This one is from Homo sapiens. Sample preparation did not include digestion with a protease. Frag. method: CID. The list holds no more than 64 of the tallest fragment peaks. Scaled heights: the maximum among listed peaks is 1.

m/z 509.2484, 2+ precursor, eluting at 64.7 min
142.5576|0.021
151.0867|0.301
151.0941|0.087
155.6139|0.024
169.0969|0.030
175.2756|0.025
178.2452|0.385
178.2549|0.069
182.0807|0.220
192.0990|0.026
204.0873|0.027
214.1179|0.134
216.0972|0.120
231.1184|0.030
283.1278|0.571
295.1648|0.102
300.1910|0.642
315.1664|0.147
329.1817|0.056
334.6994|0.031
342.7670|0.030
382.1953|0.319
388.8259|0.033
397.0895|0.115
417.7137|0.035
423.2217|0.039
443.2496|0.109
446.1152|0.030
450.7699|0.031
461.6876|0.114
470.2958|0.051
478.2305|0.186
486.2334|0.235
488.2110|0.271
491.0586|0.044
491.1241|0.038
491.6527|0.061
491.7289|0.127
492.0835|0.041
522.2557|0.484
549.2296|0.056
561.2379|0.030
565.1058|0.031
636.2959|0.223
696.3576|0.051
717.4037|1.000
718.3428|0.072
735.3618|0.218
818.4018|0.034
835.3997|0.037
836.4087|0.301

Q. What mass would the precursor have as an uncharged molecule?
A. The value is 1016.482 Da, the product of (m/z − 1.00728) and 2.

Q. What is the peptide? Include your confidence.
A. GTYSLNVTY, 99%

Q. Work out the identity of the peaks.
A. 182.0807 (y1); 283.1278 (y2); 315.1664 (int. SLN); 382.1953 (y3); 478.2305 (y4-18); 522.2557 (b5); 636.2959 (b6); 696.3576 (y6); 718.3428 (b7-17); 735.3618 (b7); 818.4018 (b8-18); 836.4087 (b8)

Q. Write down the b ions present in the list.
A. b5, b6, b7 and b8.

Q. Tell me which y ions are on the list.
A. y1, y2, y3 and y6.